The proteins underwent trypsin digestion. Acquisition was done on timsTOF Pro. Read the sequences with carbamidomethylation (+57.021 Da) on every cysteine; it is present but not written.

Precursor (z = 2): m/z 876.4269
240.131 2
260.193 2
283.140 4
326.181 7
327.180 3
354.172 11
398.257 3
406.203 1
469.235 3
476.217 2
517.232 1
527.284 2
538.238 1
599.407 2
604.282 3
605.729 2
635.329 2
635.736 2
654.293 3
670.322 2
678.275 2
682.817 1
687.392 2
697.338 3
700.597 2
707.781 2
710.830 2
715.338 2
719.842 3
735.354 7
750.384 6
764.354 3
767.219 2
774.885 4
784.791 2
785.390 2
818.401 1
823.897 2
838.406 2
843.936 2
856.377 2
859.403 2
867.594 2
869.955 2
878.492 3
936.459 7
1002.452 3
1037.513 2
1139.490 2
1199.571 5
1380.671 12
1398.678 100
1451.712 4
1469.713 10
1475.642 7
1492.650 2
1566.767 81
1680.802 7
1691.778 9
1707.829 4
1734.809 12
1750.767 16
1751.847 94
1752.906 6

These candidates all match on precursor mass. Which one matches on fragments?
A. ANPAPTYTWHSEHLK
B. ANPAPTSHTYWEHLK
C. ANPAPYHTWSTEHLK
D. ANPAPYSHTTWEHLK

Final answer: A, ANPAPTYTWHSEHLK. A count of matched b and y ions gives 14 for A, 9 for B, 9 for C and 9 for D.

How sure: confident
Fragment matches:
y2 +LK 260.193
y6 750.384
y7 +W 936.459
y8 +T 1037.513
y11 +PTY 1398.678
y12 +A 1469.713
y12^2 735.354
y13 +P 1566.767
y14 +N 1680.802
b3 +ANP 283.140
b4 +A 354.172
b7 +PTY 715.338
b9 +TW 1002.452
b13 1492.650
y11-18 1380.671
y12-18 1451.712
y13-18^2 774.885
b7-18 697.338
b13-17 1475.642
a4 326.181
p 1751.847